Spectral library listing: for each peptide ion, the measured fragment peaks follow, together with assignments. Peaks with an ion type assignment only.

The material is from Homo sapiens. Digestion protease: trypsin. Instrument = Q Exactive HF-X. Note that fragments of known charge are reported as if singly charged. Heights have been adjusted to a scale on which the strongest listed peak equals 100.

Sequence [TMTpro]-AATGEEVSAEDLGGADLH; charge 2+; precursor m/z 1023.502
110.072 (41) [H immonium]
156.077 (100) [y1]
159.076 (4) [internal TG]
186.087 (2) [internal GGA]
244.093 (3) [internal GAD]
251.150 (9) [y2-H2O]
269.162 (31) [y2]
288.119 (2) [internal TGE]
301.115 (8) [internal GGAD]
305.214 (15) [whole tag]
316.114 (3) [internal GEE]
348.257 (7) [a1]
376.251 (23) [b1]
384.191 (16) [y3]
403.146 (6) [internal SAED]
419.295 (2) [a2]
447.289 (16) [b2]
455.227 (3) [y4]
512.246 (7) [y5]
548.338 (13) [b3]
569.268 (12) [y6]
605.359 (4) [b4]
682.352 (5) [y7]
734.401 (18) [b5]
797.382 (3) [y8]
863.443 (21) [b6]
962.511 (19) [b7]
963.515 (19) [b7 isotope]
1031.535 (6) [b8-H2O]
1032.538 (6) [b8-H2O isotope]
Reliability: 99%

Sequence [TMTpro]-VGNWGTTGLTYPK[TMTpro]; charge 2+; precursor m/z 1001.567
305.214 (30) [whole tag]
376.288 (14) [a1]
404.283 (27) [b1]
451.320 (38) [y1]
461.305 (7) [b2]
548.374 (100) [y2]
575.348 (20) [b3]
711.438 (18) [y3]
733.435 (15) [a4]
761.427 (12) [b4]
812.485 (11) [y4]
818.449 (8) [b5]
919.497 (12) [b6]
1020.544 (5) [b7]
1077.563 (12) [b8]
1162.657 (5) [a9]
1190.648 (12) [b9]
1273.687 (8) [b10-H2O]
1291.700 (9) [b10]
Reliability: 99%

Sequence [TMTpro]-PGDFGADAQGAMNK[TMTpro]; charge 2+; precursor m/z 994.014
305.214 (49) [whole tag]
451.320 (46) [y1]
459.289 (10) [b2]
565.364 (35) [y2]
574.317 (100) [b3]
693.389 (8) [a4]
696.405 (26) [y3]
721.385 (19) [b4]
767.441 (13) [y4]
778.407 (17) [b5]
821.452 (5) [a6]
824.463 (42) [y5]
849.444 (17) [b6]
935.495 (10) [y6-NH3]
952.522 (14) [y6]
964.471 (73) [b7]
1023.559 (42) [y7]
1035.507 (19) [b8]
1135.572 (6) [a9]
1138.585 (12) [y8]
1163.566 (24) [b9]
1209.620 (5) [y9]
1220.589 (17) [b10]
1263.627 (5) [a11]
1266.644 (15) [y10]
1291.624 (22) [b11]
1413.711 (17) [y11]
1422.668 (10) [b12]
1536.708 (5) [b13]
1537.699 (7) [b13 isotope]
1585.748 (3) [y13]
1987.023 (50) [prec]
Reliability: 99%

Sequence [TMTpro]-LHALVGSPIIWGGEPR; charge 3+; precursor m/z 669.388
110.072 (24) [H immonium]
158.093 (2) [y1-NH3]
159.092 (4) [W immonium]
175.119 (6) [y1]
183.149 (13) [internal PI-CO]
185.129 (1) [internal AL]
211.144 (10) [internal PI]
242.114 (2) [internal GSP]
255.145 (10) [y2-NH3]
272.172 (31) [y2]
298.176 (2) [internal SPI]
305.214 (5) [whole tag]
324.228 (4) [internal PII]
355.198 (2) [internal GSPI]
390.304 (3) [a1]
418.299 (26) [b1]
430.172 (1) [internal WGGE]
458.236 (2) [y4]
515.258 (13) [y5]
527.363 (15) [a2]
555.358 (100) [b2]
598.400 (8) [a3]
626.395 (95) [b3]
684.311 (3) [y6-NH3]
701.337 (24) [y6]
711.484 (13) [a4]
739.479 (32) [b4]
810.553 (5) [a5]
814.422 (19) [y7]
838.548 (10) [b5]
895.569 (6) [b6]
927.506 (7) [y8]
954.607 (2) [a7]
964.591 (18) [b7-H2O]
982.602 (4) [b7]
1024.558 (25) [y9]
1079.657 (2) [b8]
1111.591 (5) [y10]
1150.602 (2) [y11-H2O]
1168.612 (25) [y11]
1267.681 (11) [y12]
1380.765 (3) [y13]
Reliability: 99%